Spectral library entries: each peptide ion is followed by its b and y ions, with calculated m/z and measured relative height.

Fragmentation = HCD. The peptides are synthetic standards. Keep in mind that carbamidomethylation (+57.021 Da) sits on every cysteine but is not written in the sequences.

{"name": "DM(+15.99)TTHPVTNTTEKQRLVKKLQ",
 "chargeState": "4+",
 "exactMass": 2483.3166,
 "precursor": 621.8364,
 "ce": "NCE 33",
 "peaks": [[147.076,100,"y1+"],[260.160,19,"y2+"],[263.070,42,"b2+"],[364.117,4,"b3+"],[388.255,13,"y3+"],[399.676,3,"b7++"],[450.200,3,"b8++"],[457.621,7,"y11+++"],[491.303,9,"y12+++"],[506.835,4,"y8++"],[516.350,7,"y4+"],[529.318,3,"y13+++"],[563.000,9,"y14+++"],[570.882,11,"y9++"],[602.224,10,"b5+"],[615.419,2,"y5+"],[628.374,47,"y16+++"],[635.404,19,"y10++"],[674.060,20,"y17+++"],[685.928,29,"y11++"],[707.743,5,"y18+++"],[736.451,22,"y12++"],[741.425,25,"y19+++"],[780.090,3,"b20+++"],[793.473,19,"y13++"],[843.997,31,"y14++"],[893.531,6,"y15++"],[942.057,35,"y16++"]]}

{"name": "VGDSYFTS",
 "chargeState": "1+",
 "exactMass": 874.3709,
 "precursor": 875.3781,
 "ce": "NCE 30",
 "peaks": [[157.097,18,"b2+"],[207.098,46,"y2+"],[272.124,100,"b3+"],[354.166,30,"y3+"],[359.156,92,"b4+"],[517.229,9,"y4+"],[522.219,89,"b5+"],[604.261,2,"y5+"],[669.288,33,"b6+"],[770.336,14,"b7+"],[776.310,2,"y7+"]]}

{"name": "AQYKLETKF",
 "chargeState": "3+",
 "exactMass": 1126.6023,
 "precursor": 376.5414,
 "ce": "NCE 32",
 "peaks": [[166.086,100,"y1+"],[200.103,54,"b2+"],[294.181,69,"y2+"],[319.181,1,"y5++"],[363.166,3,"b3+"],[383.229,36,"y6++"],[395.229,70,"y3+"],[464.761,23,"y7++"],[524.271,30,"y4+"],[528.790,1,"y8++"],[604.345,1,"b5+"],[637.356,61,"y5+"],[765.451,23,"y6+"],[928.514,2,"y7+"]]}

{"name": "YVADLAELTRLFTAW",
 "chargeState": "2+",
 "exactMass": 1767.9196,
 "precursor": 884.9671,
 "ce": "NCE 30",
 "peaks": [[205.097,88,"y1+"],[263.139,55,"b2+"],[276.134,34,"y2+"],[334.176,19,"b3+"],[449.203,47,"b4+"],[562.287,11,"b5+"],[566.803,12,"b10++"],[633.324,9,"b6+"],[793.436,17,"y6+"],[894.483,47,"y7+"],[1007.567,38,"y8+"],[1132.600,25,"b10+"],[1136.610,61,"y9+"],[1207.647,100,"y10+"],[1245.684,22,"b11+"],[1320.731,27,"y11+"],[1392.752,30,"b12+"],[1435.758,31,"y12+"],[1493.800,12,"b13+"],[1506.795,56,"y13+"],[1564.837,9,"b14+"]]}

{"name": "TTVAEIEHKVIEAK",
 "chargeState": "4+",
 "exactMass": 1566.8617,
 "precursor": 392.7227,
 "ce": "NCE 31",
 "peaks": [[147.113,46,"y1+"],[203.103,24,"b2+"],[218.150,72,"y2+"],[275.504,2,"y7+++"],[302.171,3,"b3+"],[347.193,17,"y3+"],[356.213,3,"y9+++"],[373.208,4,"b4+"],[412.753,44,"y7++"],[422.907,10,"y11+++"],[460.277,22,"y4+"],[477.274,19,"y8++"],[533.816,48,"y9++"],[559.345,27,"y5+"],[598.338,42,"y10++"],[633.856,100,"y11++"],[683.390,3,"y12++"],[687.440,29,"y6+"],[824.499,26,"y7+"],[953.541,15,"y8+"],[1066.625,4,"y9+"]]}

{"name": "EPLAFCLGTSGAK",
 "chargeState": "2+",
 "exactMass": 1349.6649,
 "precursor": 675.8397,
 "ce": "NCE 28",
 "peaks": [[147.113,4,"y1+"],[218.150,2,"y2+"],[227.103,4,"b2+"],[275.171,5,"y3+"],[340.187,3,"b3+"],[362.203,9,"y4+"],[397.197,4,"y8++"],[411.224,7,"b4+"],[463.251,6,"y5+"],[470.731,10,"y9++"],[506.250,3,"y10++"],[520.273,43,"y6+"],[558.292,3,"b5+"],[562.792,4,"y11++"],[611.318,13,"y12++"],[633.357,35,"y7+"],[793.387,100,"y8+"],[940.456,95,"y9+"],[1011.493,43,"y10+"],[1124.577,14,"y11+"]]}

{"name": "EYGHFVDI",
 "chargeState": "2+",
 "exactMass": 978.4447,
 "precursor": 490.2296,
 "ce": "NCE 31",
 "peaks": [[132.102,100,"y1+"],[247.129,54,"y2+"],[487.194,28,"b4+"],[634.262,24,"b5+"],[687.346,28,"y6+"],[848.357,17,"b7+"]]}